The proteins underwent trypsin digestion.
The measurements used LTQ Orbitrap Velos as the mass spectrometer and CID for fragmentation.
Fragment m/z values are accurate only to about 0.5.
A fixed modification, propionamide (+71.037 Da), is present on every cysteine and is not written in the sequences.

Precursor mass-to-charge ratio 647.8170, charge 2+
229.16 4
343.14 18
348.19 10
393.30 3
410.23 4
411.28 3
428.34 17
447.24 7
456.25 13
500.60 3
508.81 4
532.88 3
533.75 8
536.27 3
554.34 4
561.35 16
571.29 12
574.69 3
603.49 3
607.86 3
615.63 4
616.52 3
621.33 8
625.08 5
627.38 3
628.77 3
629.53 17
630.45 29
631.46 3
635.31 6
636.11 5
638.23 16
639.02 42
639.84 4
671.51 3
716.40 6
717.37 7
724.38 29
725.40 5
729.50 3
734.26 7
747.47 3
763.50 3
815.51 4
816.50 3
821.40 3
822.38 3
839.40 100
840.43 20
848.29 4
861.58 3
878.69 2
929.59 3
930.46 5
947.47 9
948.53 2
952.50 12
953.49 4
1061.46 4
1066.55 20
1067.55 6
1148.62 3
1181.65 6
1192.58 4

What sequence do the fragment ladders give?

For the precursor at m/z 647.8170 in charge state 2+, the neutral mass is 1293.619 Da.

y fragments, read from the C-terminus, starting with one water and one proton (19.018):
y? 348.19: +329.17 = a stretch that the mass alone does not identify
y? 447.24: +99.05 = V
y? 561.35: +114.11 = N
y? 724.38: +163.03 = Y
y? 839.40: +115.02 = D
y? 952.50: +113.10 = L/I
y? 1066.55: +114.05 = N
y? 1181.65: +115.10 = D
Last y ion to MH+: 112.98 = L/I

b ladder, starting at 1.007 for a proton, read from the N-terminus:
b2 229.16: +228.15 = maybe D + L/I, or E + V, or M + P, or N + N; order not shown
b3 343.14: +113.98 = N
b4 456.25: +113.11 = L/I
b5 571.29: +115.04 = D
b6 734.26: +162.97 = Y
b8 947.47: +213.21 = maybe G + R, or N + V; order not shown
b9 1061.46: +113.99 = N
b10 1148.62: +87.16 = S
What remains between the final b ion and the whole peptide (MH+, less water)? 128.00 = K/Q

Peptide matched to the spectrum: IDNIDYNVNSK, computed mass 1293.620 Da. The masses do not tell L from I or K from Q, so that choice is not read from the ladders.

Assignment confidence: 99%
Assignments: 229.16 is b2 | 343.14 is b3 | 348.19 is y3 | 428.34 is a4 | 447.24 is y4 | 456.25 is b4 | 533.75 is y9^2 | 554.34 is b5-17 | 561.35 is y5 | 571.29 is b5 | 639.02 is precursor-18^2 | 716.40 is b6-18 | 717.37 is b6-17 | 724.38 is y6 | 725.40 is y6 M+1 | 734.26 is b6 | 821.40 is y7-18 | 839.40 is y7 | 840.43 is y7 M+1 | 930.46 is b8-17 | 947.47 is b8 | 948.53 is b8 M+1 | 952.50 is y8 | 953.49 is y8 M+1 | 1061.46 is b9 | 1066.55 is y9 | 1067.55 is y9 M+1 | 1148.62 is b10 | 1181.65 is y10